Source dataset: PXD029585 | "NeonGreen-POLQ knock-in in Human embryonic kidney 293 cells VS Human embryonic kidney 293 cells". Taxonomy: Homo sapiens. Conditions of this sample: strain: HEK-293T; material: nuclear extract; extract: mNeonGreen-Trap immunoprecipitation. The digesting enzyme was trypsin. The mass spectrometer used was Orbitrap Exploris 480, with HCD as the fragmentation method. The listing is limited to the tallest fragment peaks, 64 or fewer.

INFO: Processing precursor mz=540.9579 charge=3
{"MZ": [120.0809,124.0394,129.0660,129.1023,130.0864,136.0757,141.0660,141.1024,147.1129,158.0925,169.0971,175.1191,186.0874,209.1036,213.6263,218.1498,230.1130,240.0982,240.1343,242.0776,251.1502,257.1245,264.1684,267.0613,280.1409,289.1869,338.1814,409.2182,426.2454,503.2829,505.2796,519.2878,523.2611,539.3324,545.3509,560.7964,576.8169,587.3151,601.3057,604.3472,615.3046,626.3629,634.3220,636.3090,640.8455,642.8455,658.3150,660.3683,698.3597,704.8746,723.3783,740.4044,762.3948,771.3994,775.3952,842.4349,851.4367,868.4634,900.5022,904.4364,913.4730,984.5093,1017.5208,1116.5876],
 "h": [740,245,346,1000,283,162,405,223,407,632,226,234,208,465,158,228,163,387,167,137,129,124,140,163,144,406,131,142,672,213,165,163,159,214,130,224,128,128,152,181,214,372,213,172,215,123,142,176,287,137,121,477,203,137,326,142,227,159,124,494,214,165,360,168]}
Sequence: KFTQVLEDDEKIR
P(correct): 0.99
Mods: none; Theoretical neutral mass: 1619.8519 Da; Mass error: -0.0 ppm; Intensity explained: 23%; Cleavages seen: 6 of 12; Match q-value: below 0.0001; Protein: Sister chromatid cohesion protein PDS5 homolog B (PDS5B, Q9NTI5); Order not shown by the fragments: K1-Q4, D9-I12
Fragment annotation: 175.1191 [y1 +R] | 660.3683 [y5] | 775.3952 [y6 +D] | 904.4364 [y7 +E] | 1017.5208 [y8 +L] | 1116.5876 [y9 +V] | 505.2796 [b4] | 604.3472 [b5 +V] | 158.0925 [y1-NH3] | 264.1684 [y4-H2O^2] | 587.3151 [b5-NH3] | 120.0809 [Imm-F]
Probably co-isolated: NADSGVHLNRLQFQQQQNSIHAAK (5+), giving 147.1129 [y1] | 186.0874 [b2] | 218.1498 [y2] | 289.1869 [y3] | 426.2454 [y4] | 539.3324 [y5] | 626.3629 [y6] | 740.4044 [y7] | 868.4634 [y8]